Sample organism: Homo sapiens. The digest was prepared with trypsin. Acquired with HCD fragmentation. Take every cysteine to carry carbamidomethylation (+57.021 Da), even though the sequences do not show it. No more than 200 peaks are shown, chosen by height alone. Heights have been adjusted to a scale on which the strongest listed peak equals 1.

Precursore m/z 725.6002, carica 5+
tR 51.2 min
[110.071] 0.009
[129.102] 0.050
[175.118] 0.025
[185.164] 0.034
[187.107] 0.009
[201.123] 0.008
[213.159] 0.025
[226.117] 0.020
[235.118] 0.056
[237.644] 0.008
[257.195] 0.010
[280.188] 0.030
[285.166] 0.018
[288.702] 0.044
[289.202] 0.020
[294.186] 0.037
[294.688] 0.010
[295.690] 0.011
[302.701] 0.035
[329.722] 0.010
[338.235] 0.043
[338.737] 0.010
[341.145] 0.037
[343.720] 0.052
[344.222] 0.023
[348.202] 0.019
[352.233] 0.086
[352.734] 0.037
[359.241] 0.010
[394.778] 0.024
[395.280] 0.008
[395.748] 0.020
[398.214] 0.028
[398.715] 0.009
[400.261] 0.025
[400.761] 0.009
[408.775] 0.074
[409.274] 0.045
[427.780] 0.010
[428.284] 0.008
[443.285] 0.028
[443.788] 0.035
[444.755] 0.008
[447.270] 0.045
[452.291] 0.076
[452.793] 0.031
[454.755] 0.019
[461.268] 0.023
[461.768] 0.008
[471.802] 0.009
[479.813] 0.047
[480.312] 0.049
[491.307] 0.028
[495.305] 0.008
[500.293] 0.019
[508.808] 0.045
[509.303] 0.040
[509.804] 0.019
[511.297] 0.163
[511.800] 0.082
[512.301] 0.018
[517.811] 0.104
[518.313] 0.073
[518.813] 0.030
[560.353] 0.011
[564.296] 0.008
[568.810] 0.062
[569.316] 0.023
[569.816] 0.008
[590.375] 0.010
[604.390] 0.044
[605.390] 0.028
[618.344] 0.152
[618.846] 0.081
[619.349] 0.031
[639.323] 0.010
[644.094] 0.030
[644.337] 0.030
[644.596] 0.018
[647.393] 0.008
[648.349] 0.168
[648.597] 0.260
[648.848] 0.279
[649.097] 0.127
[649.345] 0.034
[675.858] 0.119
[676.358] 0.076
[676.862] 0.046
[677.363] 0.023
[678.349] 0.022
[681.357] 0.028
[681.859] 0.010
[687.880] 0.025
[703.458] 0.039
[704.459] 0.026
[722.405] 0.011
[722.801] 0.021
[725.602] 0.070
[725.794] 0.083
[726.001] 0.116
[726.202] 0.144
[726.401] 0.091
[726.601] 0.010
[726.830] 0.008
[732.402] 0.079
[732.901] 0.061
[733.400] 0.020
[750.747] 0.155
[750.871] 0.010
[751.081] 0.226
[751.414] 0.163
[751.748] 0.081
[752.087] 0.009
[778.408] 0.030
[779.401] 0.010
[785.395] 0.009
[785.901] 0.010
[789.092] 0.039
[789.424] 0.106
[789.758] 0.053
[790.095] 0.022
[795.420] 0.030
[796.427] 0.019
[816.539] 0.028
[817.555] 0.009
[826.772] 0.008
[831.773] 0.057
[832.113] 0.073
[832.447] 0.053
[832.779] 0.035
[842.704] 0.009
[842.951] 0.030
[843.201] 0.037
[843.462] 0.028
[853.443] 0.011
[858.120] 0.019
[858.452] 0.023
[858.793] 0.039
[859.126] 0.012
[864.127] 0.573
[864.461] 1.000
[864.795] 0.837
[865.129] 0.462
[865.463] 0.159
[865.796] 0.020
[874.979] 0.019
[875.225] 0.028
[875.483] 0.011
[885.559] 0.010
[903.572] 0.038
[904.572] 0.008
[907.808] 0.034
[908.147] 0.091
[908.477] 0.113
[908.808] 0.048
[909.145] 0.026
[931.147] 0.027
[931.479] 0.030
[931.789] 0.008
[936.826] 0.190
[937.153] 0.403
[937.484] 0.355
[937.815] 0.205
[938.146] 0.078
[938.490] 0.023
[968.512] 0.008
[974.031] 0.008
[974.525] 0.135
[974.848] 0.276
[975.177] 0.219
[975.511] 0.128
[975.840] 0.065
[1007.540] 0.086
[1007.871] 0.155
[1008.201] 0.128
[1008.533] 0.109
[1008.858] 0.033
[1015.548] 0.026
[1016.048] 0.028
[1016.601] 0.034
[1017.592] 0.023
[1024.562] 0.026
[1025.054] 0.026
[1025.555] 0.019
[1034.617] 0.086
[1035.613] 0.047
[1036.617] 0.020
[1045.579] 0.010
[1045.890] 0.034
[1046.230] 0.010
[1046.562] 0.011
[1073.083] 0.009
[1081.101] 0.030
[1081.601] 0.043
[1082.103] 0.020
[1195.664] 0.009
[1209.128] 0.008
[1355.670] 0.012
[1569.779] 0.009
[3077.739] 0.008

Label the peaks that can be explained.
175.118: y1
285.166: y4 2+
795.420: y6
398.214: y6 2+
454.755: y7 2+
511.297: y8 2+
568.810: y9 2+
618.344: y10 2+
675.858: y11 2+
732.402: y12 2+
974.031: y17 2+
750.747: y19 3+
789.092: y20 3+
831.773: y21 3+
864.127: y22 3+
907.808: y23 3+
1007.540: y26 3+
257.195: b2
129.102: b2 2+
491.307: b4
604.390: b5
302.701: b5 2+
703.458: b6
352.233: b6 2+
816.539: b7
408.775: b7 2+
903.572: b8
452.291: b8 2+
1034.617: b9
517.811: b9 2+
687.880: b12 2+
1024.562: b18 2+
1081.101: b19 2+
237.644: b4-NH3 2+
294.186: b5-NH3 2+
343.720: b6-NH3 2+
400.261: b7-NH3 2+
885.559: b8-H2O
443.285: b8-H2O 2+
1016.601: b9-H2O
1017.592: b9-NH3
508.808: b9-H2O 2+
509.303: b9-NH3 2+
1015.548: b18-H2O 2+
725.602: parent 5+
185.164: int(IV-CO)
187.107: int(VS)
201.123: int(IS)
213.159: int(IV)
226.117: int(PQ)
235.118: int(PH)
341.145: int(PQD)
348.202: int(PHI)
447.270: int(PHIV)
500.293: int(FRPV)
560.353: int(PHIVI)
110.071: immonium H
294.688: b5-NH3 2+ M+1
344.222: b6-NH3 2+ M+1
352.734: b6 2+ M+1
398.715: y6 2+ M+1
400.761: b7-NH3 2+ M+1
409.274: b7 2+ M+1
452.793: b8 2+ M+1
509.804: b9-NH3 2+ M+1
511.800: y8 2+ M+1
512.301: y8 2+ M+2
518.313: b9 2+ M+1
518.813: b9 2+ M+2
569.316: y9 2+ M+1
569.816: y9 2+ M+2
605.390: b5 M+1
618.846: y10 2+ M+1
619.349: y10 2+ M+2
676.358: y11 2+ M+1
676.862: y11 2+ M+2
677.363: y11 2+ M+3
704.459: b6 M+1
732.901: y12 2+ M+1
733.400: y12 2+ M+2
751.081: y19 3+ M+1
751.414: y19 3+ M+2
751.748: y19 3+ M+3
789.424: y20 3+ M+1
789.758: y20 3+ M+2
790.095: y20 3+ M+3
796.427: y6 M+1
832.113: y21 3+ M+1
832.447: y21 3+ M+2
832.779: y21 3+ M+3
864.461: y22 3+ M+1
864.795: y22 3+ M+2
865.129: y22 3+ M+3
904.572: b8 M+1
908.147: y23 3+ M+1
908.477: y23 3+ M+2
908.808: y23 3+ M+3
1007.871: y26 3+ M+1
1008.201: y26 3+ M+2
1008.533: y26 3+ M+3
1016.048: b18-H2O 2+ M+1
1035.613: b9 M+1
1036.617: b9 M+2
1081.601: b19 2+ M+1
1082.103: b19 2+ M+2

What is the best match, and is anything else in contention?
KKPHIVISMPQDFRPVSSIIDVDILPETHRR (secure, 99%)

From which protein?
Partitioning defective 6 homolog beta (PARD6B, Q9BYG5), residues 127 to 157.

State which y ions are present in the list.
y1, y4, y6, y7, y8, y9, y10, y11, y12, y17, y19, y20, y21, y22, y23 and y26.

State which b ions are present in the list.
b2, b4, b5, b6, b7, b8, b9, b12, b18 and b19.

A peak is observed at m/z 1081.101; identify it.
m/z 1081.101: b19 2+, the first 19 residues (KKPHIVISMPQDFRPVSSI), charge 2+.